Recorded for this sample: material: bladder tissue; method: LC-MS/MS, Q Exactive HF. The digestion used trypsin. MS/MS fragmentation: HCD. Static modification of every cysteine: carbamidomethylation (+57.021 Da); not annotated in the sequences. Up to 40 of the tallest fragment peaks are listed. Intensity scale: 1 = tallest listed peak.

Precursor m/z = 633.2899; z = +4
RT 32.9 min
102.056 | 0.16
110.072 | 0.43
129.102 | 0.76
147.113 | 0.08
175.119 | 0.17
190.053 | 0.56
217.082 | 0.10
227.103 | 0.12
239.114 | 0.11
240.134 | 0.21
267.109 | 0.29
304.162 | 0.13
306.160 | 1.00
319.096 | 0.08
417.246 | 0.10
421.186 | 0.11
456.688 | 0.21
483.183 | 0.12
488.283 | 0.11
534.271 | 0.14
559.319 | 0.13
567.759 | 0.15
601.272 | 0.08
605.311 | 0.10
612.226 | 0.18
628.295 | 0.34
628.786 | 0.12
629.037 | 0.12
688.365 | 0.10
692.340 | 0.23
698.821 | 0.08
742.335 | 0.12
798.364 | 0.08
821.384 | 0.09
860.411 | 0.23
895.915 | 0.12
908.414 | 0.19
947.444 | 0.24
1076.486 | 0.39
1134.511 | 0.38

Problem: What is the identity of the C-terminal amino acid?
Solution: Arginine (R).

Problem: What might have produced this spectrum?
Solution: HESEEKGDVEQKPESESALDMR
Estimated confidence: very high

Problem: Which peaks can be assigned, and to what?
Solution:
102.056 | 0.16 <Imm-E>
110.072 | 0.43 <Imm-H>
129.102 | 0.76 <unassigned>
147.113 | 0.08 <unassigned>
175.119 | 0.17 <y1>
190.053 | 0.56 <unassigned>
217.082 | 0.10 <ES internal>
227.103 | 0.12 <PE internal>
239.114 | 0.11 <a2>
240.134 | 0.21 <unassigned>
267.109 | 0.29 <b2>
304.162 | 0.13 <unassigned>
306.160 | 1.00 <y2>
319.096 | 0.08 <unassigned>
417.246 | 0.10 <unassigned>
421.186 | 0.11 <y3>
456.688 | 0.21 <b8++>
483.183 | 0.12 <b4>
488.283 | 0.11 <unassigned>
534.271 | 0.14 <y4>
559.319 | 0.13 <unassigned>
567.759 | 0.15 <y10++>
601.272 | 0.08 <unassigned>
605.311 | 0.10 <y5>
612.226 | 0.18 <b5>
628.295 | 0.34 <unassigned>
628.786 | 0.12 <parent-H2O++++>
629.037 | 0.12 <parent-NH3++++>
688.365 | 0.10 <unassigned>
692.340 | 0.23 <y6>
698.821 | 0.08 <b12++>
742.335 | 0.12 <b20+++>
798.364 | 0.08 <y21+++>
821.384 | 0.09 <y7>
860.411 | 0.23 <unassigned>
895.915 | 0.12 <y16++>
908.414 | 0.19 <y8>
947.444 | 0.24 <unassigned>
1076.486 | 0.39 <unassigned>
1134.511 | 0.38 <y10>

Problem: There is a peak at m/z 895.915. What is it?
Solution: m/z 895.915 = y16++; the last 16 residues (GDVEQKPESESALDMR), charge 2+.

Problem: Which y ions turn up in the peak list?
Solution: y1, y2, y3, y4, y5, y6, y7, y8, y10, y16 and y21.

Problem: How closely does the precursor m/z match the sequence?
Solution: Taking 633.2895 as the calculated m/z, the error equals +0.6 ppm.

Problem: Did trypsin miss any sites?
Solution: 1; cleavage was missed after K6.